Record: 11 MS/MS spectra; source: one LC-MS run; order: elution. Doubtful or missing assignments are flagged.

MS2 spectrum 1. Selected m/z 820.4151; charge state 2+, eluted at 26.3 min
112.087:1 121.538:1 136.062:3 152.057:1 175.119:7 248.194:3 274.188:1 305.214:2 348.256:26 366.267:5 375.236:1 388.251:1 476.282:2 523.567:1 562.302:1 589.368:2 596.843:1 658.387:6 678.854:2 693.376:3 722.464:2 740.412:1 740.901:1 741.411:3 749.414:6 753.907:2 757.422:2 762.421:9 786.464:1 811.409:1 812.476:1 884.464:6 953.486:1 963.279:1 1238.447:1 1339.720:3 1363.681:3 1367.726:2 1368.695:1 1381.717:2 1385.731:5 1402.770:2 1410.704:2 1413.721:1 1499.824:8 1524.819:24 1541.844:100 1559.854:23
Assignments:
175.119 y1
274.188 y2
375.236 y3
589.368 y5
476.282 b2
884.464 b5
658.387 y6-H3PO4
562.302 y10-H3PO4++
953.486 b6-H3PO4
1367.726 b10-H3PO4
811.409 precursor-H2O++
112.087 immonium R-NH3
305.214 cleaved tag
ID: [TMTpro]-NGHRDS[Phospho]ITTVR (90%)

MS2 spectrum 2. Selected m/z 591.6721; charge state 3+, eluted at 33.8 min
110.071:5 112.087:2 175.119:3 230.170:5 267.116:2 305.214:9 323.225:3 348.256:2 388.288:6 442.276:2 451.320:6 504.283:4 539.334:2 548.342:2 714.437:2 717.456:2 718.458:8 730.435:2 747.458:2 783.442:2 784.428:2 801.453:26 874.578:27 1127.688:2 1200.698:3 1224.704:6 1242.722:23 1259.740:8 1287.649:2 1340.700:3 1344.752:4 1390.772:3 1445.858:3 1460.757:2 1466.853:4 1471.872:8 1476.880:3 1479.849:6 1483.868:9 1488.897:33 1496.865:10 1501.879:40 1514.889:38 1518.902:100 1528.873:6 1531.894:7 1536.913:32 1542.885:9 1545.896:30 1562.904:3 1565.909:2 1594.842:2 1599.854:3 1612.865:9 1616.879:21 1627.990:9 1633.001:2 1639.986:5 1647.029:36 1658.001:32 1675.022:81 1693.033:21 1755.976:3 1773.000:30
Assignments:
451.320 y1
874.578 y5
548.342 b2
1127.688 y8-H3PO4
801.453 b5-H3PO4
1224.704 b9-H3PO4
1773.000 precursor
112.087 immonium R-NH3
305.214 cleaved tag
ID: [TMTpro]-SRPSS[Phospho]PAVRK[TMTpro] (60%) / [TMTpro]-SRPS[Phospho]SPAVRK[TMTpro] (25%) / [TMTpro]-S[Phospho]RPSSPAVRK[TMTpro] (5%)

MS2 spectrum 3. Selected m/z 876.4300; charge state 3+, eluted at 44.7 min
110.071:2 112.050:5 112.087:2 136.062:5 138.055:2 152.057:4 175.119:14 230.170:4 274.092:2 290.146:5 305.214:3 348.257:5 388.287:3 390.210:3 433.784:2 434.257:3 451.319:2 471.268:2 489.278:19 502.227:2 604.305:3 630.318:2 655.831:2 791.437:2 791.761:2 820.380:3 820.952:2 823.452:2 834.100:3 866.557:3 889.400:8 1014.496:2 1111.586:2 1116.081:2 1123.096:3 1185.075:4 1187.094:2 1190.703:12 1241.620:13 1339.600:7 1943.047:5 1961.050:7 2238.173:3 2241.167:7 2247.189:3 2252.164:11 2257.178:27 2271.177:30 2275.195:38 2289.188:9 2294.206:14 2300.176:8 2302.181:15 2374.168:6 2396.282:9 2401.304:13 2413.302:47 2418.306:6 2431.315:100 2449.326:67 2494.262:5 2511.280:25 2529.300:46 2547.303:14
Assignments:
175.119 y1
390.210 y3
489.278 y4
604.305 y5
820.380 y7
1339.600 y11
434.257 b1
866.557 b2
433.784 b2++
820.952 b9++
471.268 y4-H2O
889.400 y8-H3PO4
1241.620 y11-H3PO4
1190.703 b6-H3PO4
112.087 immonium R-NH3
305.214 cleaved tag
ID: [TMTpro]-EK[TMTpro]PASS[Phospho]PVRS[Phospho]SEDVSQR (75%) / [TMTpro]-EK[TMTpro]PAS[Phospho]SPVRS[Phospho]SEDVSQR (15%)

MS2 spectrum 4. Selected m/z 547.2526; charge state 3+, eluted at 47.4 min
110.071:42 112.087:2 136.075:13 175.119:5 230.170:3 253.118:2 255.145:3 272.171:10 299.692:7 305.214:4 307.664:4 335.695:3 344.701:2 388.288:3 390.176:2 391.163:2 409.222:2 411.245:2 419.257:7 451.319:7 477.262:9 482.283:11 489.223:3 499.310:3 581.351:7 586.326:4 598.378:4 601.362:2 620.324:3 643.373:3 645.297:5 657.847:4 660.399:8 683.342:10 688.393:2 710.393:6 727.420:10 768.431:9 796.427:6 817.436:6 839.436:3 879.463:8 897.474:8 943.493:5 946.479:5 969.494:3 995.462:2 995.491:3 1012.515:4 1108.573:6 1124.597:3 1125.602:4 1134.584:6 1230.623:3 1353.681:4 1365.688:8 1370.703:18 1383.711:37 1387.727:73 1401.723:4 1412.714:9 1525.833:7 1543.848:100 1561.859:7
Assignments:
253.118 y2
390.176 y3
645.297 y6
477.262 b2
307.664 b3++
391.163 b4++
683.342 b4-H3PO4
796.427 b5-H3PO4
897.474 b6-H3PO4
489.223 b6-H2O++
586.326 a3
110.071 immonium H
136.075 immonium Y
305.214 cleaved tag
ID: [TMTpro]-GDHS[Phospho]LTPGTHYA (90%) / [TMTpro]-GDHSLT[Phospho]PGTHYA (10%)

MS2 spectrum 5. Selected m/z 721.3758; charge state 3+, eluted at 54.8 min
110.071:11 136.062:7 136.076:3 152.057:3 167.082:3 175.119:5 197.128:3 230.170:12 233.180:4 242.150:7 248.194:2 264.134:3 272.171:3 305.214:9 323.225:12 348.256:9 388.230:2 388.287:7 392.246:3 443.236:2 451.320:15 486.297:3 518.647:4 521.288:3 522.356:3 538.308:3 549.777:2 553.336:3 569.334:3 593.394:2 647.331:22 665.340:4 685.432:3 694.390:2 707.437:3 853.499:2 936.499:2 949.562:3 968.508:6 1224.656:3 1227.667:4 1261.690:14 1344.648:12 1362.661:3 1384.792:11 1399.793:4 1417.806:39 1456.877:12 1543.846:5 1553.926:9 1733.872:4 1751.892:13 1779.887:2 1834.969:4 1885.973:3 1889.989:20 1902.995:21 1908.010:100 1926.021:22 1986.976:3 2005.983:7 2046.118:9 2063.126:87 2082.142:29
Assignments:
451.320 y1
522.356 y2
593.394 y3
707.437 y4
949.562 y6
553.336 y7++
392.246 b1
521.288 b2
665.340 b4
1399.793 y10-H3PO4
1543.846 y12-H3PO4
647.331 b4-H2O
305.214 cleaved tag
ID: [TMTpro]-SEGSPS[Phospho]QRLENAAK[TMTpro] (60%) / [TMTpro]-SEGS[Phospho]PSQRLENAAK[TMTpro] (30%)

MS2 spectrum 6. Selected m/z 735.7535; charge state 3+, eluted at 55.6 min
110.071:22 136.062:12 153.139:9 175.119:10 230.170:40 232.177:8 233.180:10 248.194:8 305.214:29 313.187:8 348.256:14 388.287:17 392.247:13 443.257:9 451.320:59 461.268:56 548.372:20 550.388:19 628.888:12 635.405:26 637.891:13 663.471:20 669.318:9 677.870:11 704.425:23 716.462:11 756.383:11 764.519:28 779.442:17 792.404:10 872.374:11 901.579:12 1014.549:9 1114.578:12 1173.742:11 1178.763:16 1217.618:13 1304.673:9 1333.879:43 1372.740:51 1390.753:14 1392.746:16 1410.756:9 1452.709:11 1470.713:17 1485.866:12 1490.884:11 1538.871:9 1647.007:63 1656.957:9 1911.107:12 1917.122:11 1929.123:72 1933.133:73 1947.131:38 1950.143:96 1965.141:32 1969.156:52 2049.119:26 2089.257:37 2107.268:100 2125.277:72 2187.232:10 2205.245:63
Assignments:
451.320 y1
550.388 y2
663.471 y3
764.519 y4
901.579 y5
1333.879 y6
1647.007 y9
392.247 b1
872.374 b5
1304.673 b6
461.268 b2-H3PO4
779.442 b9-H3PO4++
1656.957 b10-H3PO4
2205.245 precursor
110.071 immonium H
305.214 cleaved tag
ID: [TMTpro]-SS[Phospho]PTDK[TMTpro]HTLVK[TMTpro] (98%)

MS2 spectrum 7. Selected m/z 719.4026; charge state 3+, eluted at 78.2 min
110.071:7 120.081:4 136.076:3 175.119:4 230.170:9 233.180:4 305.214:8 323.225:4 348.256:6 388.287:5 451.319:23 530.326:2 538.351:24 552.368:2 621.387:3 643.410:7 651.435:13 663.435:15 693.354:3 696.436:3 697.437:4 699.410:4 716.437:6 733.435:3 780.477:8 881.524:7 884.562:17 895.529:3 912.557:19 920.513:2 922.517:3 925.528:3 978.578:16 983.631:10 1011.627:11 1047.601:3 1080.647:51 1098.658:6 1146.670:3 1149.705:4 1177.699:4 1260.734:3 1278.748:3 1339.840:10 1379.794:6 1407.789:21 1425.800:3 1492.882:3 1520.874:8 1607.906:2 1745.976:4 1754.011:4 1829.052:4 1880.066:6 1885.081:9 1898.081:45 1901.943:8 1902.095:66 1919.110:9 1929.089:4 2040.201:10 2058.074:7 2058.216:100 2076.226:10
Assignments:
451.319 y1
538.351 y2
651.435 y3
780.477 y4
881.524 y5
978.578 y6
716.437 b4
912.557 b6
1011.627 b7
1047.601 y7-H3PO4
1146.670 y8-H3PO4
699.410 b4-NH3
895.529 b6-NH3
1080.647 b8-H3PO4
1177.699 b9-H3PO4
1278.748 b10-H3PO4
1407.789 b11-H3PO4
1520.874 b12-H3PO4
1607.906 b13-H3PO4
884.562 a6
983.631 a7
305.214 cleaved tag
ID: [TMTpro]-RAPSPVVS[Phospho]PTELSK[TMTpro] (99%)

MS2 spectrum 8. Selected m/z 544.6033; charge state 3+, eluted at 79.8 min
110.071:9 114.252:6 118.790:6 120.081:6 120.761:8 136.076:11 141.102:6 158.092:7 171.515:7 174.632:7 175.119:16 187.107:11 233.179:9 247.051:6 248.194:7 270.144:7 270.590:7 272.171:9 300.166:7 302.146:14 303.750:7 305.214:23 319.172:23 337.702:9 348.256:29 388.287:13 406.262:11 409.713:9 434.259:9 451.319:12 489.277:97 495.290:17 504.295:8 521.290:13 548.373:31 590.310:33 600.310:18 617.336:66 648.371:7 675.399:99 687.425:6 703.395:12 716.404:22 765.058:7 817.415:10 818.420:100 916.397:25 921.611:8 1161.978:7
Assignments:
175.119 y1
319.172 y3
489.277 y5
617.336 y6
716.404 y7
406.262 b1
521.290 b2
916.397 b5
158.092 y1-NH3
302.146 y3-NH3
600.310 y6-NH3
300.166 y6-H2O++
590.310 b3-H3PO4
703.395 b4-H3PO4
818.420 b5-H3PO4
305.214 cleaved tag
ID: [TMTpro]-TDS[Phospho]LDVQGLGSR (99%)

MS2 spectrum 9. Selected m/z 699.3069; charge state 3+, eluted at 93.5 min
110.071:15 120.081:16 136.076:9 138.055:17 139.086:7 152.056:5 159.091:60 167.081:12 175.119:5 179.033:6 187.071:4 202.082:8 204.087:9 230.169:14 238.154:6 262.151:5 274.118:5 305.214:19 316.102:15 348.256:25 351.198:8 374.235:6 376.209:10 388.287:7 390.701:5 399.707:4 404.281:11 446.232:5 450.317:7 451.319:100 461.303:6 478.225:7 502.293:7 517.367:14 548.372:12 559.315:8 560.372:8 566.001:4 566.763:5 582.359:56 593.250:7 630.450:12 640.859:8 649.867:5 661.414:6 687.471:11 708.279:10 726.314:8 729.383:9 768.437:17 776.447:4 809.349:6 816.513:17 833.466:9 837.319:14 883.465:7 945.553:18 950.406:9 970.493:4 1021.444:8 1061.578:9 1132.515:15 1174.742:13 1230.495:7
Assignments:
451.319 y1
582.359 y2
768.437 y3
883.465 y4
970.493 y5
376.209 y3-NH3++
502.293 b2-H3PO4
559.315 b3-H3PO4
726.314 b4-H3PO4
1230.495 b9-H3PO4
159.091 immonium W
305.214 cleaved tag
ID: [TMTpro]-S[Phospho]QGS[Phospho]TSNSDWMK[TMTpro] (75%) / [TMTpro]-S[Phospho]QGSTS[Phospho]NSDWMK[TMTpro] (15%) / [TMTpro]-S[Phospho]QGST[Phospho]SNSDWMK[TMTpro] (10%)

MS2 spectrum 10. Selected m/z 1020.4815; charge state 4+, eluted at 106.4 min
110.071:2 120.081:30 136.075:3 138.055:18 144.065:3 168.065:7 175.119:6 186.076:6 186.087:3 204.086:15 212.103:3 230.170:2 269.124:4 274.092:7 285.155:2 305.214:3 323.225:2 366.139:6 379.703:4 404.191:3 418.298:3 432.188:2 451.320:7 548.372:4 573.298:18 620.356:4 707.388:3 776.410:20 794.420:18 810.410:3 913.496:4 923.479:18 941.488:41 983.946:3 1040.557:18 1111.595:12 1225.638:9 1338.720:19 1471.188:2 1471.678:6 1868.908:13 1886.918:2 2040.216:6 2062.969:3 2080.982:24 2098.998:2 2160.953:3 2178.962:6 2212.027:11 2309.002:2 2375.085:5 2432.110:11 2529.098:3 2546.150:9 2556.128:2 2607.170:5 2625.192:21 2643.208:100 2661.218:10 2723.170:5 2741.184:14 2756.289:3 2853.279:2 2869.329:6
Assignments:
175.119 y1
573.298 y5
983.946 y18++
2178.962 y20
2741.184 y25
418.298 b1
620.356 b3
707.388 b4
794.420 b5
941.488 b6
1040.557 b7
1111.595 b8
1225.638 b9
1338.720 b10
810.410 y8-H3PO4
1868.908 y18-H3PO4
2080.982 y20-H3PO4
2160.953 y20-H2O
2212.027 y21-H3PO4
2375.085 y22-H3PO4
2432.110 y23-H3PO4
2546.150 y24-H3PO4
2643.208 y25-H3PO4
2723.170 y25-H2O
2756.289 y26-H3PO4
1471.188 y28-H3PO4++
776.410 b5-H2O
923.479 b6-H2O
913.496 a6
186.087 int. AN
212.103 int. PN
269.124 int. PNG
285.155 int. VAN
432.188 int. PNGY
120.081 immonium F
136.075 immonium Y
305.214 cleaved tag
1471.678 y28-H3PO4++ 13C
ID: [TMTpro]-LSDSSFVANLPNGYMPDLQRPESSSSSPAS[Phospho]PATER (70%) / [TMTpro]-LSDSSFVANLPNGYMPDLQRPESSSSS[Phospho]PASPATER (15%)

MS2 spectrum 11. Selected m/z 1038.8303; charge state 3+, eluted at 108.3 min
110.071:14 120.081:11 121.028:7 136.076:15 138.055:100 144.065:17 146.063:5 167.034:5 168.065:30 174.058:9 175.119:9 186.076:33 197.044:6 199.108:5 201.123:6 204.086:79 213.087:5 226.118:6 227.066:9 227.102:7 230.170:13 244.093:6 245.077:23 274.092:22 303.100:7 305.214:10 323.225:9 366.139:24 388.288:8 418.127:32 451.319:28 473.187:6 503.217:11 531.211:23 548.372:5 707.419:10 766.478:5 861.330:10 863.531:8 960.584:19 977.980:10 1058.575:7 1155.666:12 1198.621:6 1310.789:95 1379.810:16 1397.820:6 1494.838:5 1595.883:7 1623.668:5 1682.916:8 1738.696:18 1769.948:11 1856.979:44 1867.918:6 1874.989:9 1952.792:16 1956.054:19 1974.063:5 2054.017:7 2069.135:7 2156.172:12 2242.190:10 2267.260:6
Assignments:
451.319 y1
766.478 y4
863.531 y5
960.584 y6
1310.789 y9
1867.918 y14
977.980 y15++
2054.017 y16
174.058 b1
303.100 b2
418.127 b3
531.211 b4
861.330 b7
1379.810 y10-H3PO4
1494.838 y11-H3PO4
1595.883 y12-H3PO4
1682.916 y13-H3PO4
1769.948 y14-H3PO4
1856.979 y15-H3PO4
1956.054 y16-H3PO4
2069.135 y17-H3PO4
2156.172 y18-H3PO4
146.063 a1
503.217 a4
201.123 int. SL
227.066 int. ED-H2O
244.093 int. DQ
245.077 int. ED
473.187 int. EDID
120.081 immonium F
305.214 cleaved tag
ID: [Acetyl]-MEDIDQSSLVSSSTDS[Phospho]PPRPPPAFK[TMTpro] (90%) / [Acetyl]-MEDIDQSSLVSSST[Phospho]DSPPRPPPAFK[TMTpro] (5%)

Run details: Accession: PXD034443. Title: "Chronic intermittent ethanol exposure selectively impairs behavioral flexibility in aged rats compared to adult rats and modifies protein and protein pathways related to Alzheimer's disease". Taxon: Rattus norvegicus. The sample: material: hippocampus; time: aged (70 weeks old at start); extract: phosphopeptide enrichment; tmt mix: ethanol gavage and water gavage rats; fraction: 4. The proteins were cleaved with trypsin. The mass spectrometer used for acquisition was Q Exactive HF.